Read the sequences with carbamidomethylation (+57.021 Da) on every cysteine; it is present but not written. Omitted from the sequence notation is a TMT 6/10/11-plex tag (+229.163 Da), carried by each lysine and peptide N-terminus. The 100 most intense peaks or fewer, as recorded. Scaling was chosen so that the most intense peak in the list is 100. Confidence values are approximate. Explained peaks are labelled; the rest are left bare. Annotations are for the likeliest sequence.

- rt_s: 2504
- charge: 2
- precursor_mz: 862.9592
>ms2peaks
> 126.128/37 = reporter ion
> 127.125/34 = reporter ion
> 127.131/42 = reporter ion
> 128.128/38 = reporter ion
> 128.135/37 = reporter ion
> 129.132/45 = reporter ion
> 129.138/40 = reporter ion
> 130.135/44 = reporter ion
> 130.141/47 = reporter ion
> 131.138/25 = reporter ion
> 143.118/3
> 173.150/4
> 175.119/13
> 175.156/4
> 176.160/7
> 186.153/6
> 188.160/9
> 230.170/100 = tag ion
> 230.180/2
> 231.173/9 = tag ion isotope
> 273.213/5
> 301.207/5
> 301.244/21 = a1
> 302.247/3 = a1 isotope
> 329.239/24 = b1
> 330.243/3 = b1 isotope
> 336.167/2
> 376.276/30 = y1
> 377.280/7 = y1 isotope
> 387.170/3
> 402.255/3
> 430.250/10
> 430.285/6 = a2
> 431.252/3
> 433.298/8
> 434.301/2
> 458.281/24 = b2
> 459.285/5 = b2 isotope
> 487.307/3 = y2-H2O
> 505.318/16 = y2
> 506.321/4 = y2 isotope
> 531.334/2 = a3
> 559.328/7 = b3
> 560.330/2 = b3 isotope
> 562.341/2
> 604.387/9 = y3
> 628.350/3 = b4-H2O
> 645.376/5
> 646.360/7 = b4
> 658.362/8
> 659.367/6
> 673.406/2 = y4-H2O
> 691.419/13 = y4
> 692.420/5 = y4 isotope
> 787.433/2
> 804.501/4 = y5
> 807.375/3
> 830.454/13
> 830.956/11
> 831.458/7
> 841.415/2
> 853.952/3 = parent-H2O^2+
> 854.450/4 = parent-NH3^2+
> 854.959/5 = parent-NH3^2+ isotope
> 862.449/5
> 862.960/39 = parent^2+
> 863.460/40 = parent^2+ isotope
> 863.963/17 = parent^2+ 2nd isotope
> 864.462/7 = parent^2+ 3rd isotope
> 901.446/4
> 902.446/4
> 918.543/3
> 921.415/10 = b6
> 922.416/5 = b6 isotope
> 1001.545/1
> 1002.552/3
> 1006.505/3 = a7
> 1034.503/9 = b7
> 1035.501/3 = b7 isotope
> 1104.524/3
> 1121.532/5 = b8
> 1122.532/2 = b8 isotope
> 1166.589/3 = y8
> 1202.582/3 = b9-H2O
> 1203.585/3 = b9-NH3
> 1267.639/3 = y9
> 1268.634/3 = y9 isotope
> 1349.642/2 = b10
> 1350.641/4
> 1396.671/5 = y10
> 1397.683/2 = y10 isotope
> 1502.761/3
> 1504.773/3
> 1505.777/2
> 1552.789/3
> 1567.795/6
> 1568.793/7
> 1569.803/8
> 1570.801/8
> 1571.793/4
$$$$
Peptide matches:
* VETSCN[Deamidated]LSVEK	99%
Mods: deamidation on N6; Calculated mass: 1723.9068 Da; Precursor mass error: -1.7 ppm; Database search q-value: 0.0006; Protein: Titin (Ttn, A2ASS6); Residues: 2528-2538; Taxon: Mus musculus; Order not shown by the fragments: C5-N6

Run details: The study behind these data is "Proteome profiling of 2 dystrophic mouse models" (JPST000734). Sample source (organism): Mus musculus. Recorded for this sample: strain: C57BL/6 background; material: tibialis anterior muscle; health: mixed: healthy and Duchenne muscular dystrophy models; time: 16 weeks of age; multiplexed genotypes: wild type, mdx, mdx52 (3 mice each); fraction: IEF fraction 17. Digestion protease: trypsin. Spectra were recorded on Q Exactive using HCD fragmentation.